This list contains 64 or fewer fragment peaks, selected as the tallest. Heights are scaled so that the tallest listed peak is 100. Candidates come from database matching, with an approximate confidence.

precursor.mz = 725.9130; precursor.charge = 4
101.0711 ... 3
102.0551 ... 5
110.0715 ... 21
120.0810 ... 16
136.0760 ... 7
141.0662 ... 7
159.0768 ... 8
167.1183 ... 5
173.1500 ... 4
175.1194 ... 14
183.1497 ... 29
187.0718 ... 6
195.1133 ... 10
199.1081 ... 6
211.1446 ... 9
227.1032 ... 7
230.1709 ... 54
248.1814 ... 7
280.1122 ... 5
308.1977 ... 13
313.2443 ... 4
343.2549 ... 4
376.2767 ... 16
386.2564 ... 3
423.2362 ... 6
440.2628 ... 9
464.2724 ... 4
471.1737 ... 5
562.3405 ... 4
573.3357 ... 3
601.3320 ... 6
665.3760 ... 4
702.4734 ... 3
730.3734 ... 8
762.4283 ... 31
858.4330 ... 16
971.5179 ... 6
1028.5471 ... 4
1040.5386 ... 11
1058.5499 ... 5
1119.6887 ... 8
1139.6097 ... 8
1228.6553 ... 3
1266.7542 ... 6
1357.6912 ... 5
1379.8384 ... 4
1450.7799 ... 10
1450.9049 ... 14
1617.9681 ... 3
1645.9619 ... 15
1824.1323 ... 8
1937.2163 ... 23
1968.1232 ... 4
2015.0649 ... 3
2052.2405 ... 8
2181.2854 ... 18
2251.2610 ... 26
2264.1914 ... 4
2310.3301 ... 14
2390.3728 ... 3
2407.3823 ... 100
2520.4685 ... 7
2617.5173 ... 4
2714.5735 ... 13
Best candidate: GEPPLPEEDLSK[+229.1629]LFK[+229.1629]PPQPPAR
Reliability: confident, 99%
Precursor error: +0.5 ppm
Share of listed intensity explained: 66%
Bonds covered: 16 of 21
Taxon: Homo sapiens
Observed mass: 2899.623 Da
Stretches of unproven order: G1-E2, S11-K12, P17-Q18, P19-A21
Identified fragments:
  2407.3823 y17
  230.1709 intact tag
  762.4283 y7
  183.1497 int. PL-CO
  1937.2163 y13
  2181.2854 y15
  120.0810 immonium F
  2310.3301 y16
  175.1194 y1
  2714.5735 y20
  308.1977 int. PPL
  195.1133 int. PP
  440.2628 y4
  211.1446 int. PL
  159.0768 a2
  1824.1323 y12
  2052.2405 y14
  1119.6887 y8
  227.1032 int. EP
  2520.4685 y18
  423.2362 y4-NH3
  199.1081 int. EP-CO
  1266.7542 y9
  187.0718 b2
  102.0551 immonium E
  167.1183 int. PP-CO
  471.1737 int. PEED
  2617.5173 y19
  1379.8384 y10
  665.3760 y6
  2390.3728 y17-NH3
  101.0711 immonium Q

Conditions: The analysed material came from Homo sapiens. Sample details: strain: iPSC line with NKX2-1 GFP and SFTPC tdTomato reporters; material: iPSC-derived alveolar epithelial type 2 cells; genotype: doxycycline-inducible KRAS G12D in AAVS1; extract: whole proteome; tmt mix: doxycycline vs vehicle. Peptides were produced with trypsin as the protease. Recorded on Q Exactive HF-X. Note that fragments of known charge are reported as if singly charged.